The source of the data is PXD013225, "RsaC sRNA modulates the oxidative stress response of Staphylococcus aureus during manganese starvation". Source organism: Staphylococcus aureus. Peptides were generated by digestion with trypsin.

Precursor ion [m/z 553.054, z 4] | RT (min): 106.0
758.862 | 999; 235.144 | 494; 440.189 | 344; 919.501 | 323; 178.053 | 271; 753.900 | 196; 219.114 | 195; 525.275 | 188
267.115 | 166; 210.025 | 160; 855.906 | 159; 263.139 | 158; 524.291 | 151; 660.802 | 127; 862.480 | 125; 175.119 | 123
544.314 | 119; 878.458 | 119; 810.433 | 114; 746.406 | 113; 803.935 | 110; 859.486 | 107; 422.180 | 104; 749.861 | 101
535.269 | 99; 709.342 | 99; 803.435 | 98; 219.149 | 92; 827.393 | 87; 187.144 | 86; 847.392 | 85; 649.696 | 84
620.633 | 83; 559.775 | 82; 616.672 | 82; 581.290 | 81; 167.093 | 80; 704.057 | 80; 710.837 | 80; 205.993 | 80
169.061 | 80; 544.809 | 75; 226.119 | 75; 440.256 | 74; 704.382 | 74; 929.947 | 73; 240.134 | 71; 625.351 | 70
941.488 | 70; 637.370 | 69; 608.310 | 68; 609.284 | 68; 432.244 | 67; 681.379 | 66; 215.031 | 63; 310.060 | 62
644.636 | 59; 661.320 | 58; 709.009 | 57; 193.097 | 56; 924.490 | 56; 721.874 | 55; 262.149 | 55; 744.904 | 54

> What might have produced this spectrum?
VYVNKVEQTTKGPQIYVSR [secure, 99%]

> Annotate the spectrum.
175.119 [y1], 235.144 [a2], 262.149 [y2], 263.139 [b2], 524.291 [y4], 616.672 [y16³⁺], 625.351 [y11²⁺], 637.370 [y5], 649.696 [y17³⁺], 704.057 [y18³⁺], 744.904 [y13-H2O²⁺], 753.900 [y13²⁺], 803.435 [y14²⁺], 803.935 [y14²⁺ M+1], 862.480 [y7], 919.501 [y8]

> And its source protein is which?
Transcription termination/antitermination protein NusA (nusA, A0A6G4QKM0), residues 181 to 199; the same sequence is also encoded elsewhere (other genes: 1).

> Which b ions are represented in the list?
b2.

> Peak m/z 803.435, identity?
m/z 803.435 represents y14²⁺, namely the last 14 residues (VEQTTKGPQIYVSR), charge 2+.